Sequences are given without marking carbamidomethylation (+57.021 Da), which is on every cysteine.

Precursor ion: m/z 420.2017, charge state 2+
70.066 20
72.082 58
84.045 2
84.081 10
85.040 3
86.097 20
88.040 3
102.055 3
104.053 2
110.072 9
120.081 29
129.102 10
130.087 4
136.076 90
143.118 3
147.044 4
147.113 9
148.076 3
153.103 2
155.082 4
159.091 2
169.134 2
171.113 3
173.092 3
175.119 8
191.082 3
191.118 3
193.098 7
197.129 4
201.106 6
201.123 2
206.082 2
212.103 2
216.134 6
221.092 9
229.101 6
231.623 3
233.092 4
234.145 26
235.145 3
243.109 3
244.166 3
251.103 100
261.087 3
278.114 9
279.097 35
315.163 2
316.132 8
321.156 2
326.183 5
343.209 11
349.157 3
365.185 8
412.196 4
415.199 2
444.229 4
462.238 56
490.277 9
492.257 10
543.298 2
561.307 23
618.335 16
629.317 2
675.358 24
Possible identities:
1. DYVPMSK 0.99
PTMs: none; Chemical formula: C37H58N8O12S; Monoisotopic mass: 838.3895 Da; Explained intensity: 68%; Observed mass: 838.389 Da; Order not shown by the fragments: D1-Y2
Marked peaks:
70.066 20 imm P
72.082 58 imm V
84.045 2 ?
84.081 10 imm K-NH3
85.040 3 ?
86.097 20 ?
88.040 3 a1
102.055 3 ?
104.053 2 imm M
110.072 9 ?
120.081 29 ?
129.102 10 y1-H2O
130.087 4 y1-NH3
136.076 90 imm Y
143.118 3 ?
147.044 4 ?
147.113 9 y1
148.076 3 ?
153.103 2 ?
155.082 4 ?
159.091 2 ?
169.134 2 internal VP-CO
171.113 3 ?
173.092 3 ?
175.119 8 ?
191.082 3 ?
191.118 3 ?
193.098 7 ?
197.129 4 internal VP
201.106 6 internal PM-CO
201.123 2 ?
206.082 2 ?
212.103 2 ?
216.134 6 y2-H2O
221.092 9 ?
229.101 6 internal PM
231.623 3 y4 2+
233.092 4 ?
234.145 26 y2
235.145 3 ?
243.109 3 ?
244.166 3 ?
251.103 100 a2
261.087 3 b2-H2O
278.114 9 ?
279.097 35 b2
315.163 2 ?
316.132 8 internal PMS
321.156 2 ?
326.183 5 ?
343.209 11 ?
349.157 3 ?
365.185 8 y3
412.196 4 ?
415.199 2 internal VPMS
444.229 4 y4-H2O
462.238 56 y4
490.277 9 ?
492.257 10 ?
543.298 2 y5-H2O
561.307 23 y5
618.335 16 ?
629.317 2 ?
675.358 24 ?
Probably co-isolated: YGGAFPAR, 2+, precursor 419.71. Ions: y1 175.12, b2 221.09, b3 278.11, y3 343.21, y4 490.28, y6 618.34, y7 675.36

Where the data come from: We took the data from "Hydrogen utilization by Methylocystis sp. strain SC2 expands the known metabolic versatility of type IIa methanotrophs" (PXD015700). Material from Methylocystis hydrogenophila was analysed. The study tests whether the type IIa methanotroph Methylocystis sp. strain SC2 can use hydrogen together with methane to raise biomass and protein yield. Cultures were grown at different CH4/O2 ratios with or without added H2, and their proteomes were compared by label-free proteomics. The sample: strain: SC2; material: cells. Protease for the digest: trypsin. The measurements were made on Q Exactive.